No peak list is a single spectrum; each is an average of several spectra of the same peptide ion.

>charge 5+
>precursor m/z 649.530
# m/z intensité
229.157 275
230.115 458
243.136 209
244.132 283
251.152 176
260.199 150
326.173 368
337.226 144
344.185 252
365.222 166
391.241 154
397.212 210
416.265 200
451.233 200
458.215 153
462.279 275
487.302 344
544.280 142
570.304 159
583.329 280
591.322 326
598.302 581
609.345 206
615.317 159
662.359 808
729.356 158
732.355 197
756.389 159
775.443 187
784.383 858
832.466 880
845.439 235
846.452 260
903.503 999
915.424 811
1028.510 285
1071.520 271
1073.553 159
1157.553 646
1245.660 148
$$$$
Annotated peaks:
y2 +LK: 260.199
y3 +M: 391.241
y4 +A: 462.279
y5 +E: 591.322
y6 +A: 662.359
y7 +L: 775.443
y8 +G: 832.466
y9 +A: 903.503
y12 +NDI: 1245.660
b2 +HL: 251.152
b4 +AE: 451.233
b5 +F: 598.302
b6 +W: 784.383
b7 +M: 915.424
b7(2+): 458.215
b8 +L: 1028.510
b9 +E: 1157.553
a5: 570.304
a6: 756.389
internal LE: 243.136
internal PEV: 326.173
internal PEVA: 397.212
internal PEVAF: 544.280
internal PEVAFA: 615.317
Proposed sequence: HLAEFWMLEPEVAFANLNDIAGLAEAMLK (very high)
Modified residues: none
Molecular formula: C149H227N35O42S2
Calculated mass: 3242.6144 Da

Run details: Source organism: Escherichia coli. Fragmentation type: HCD.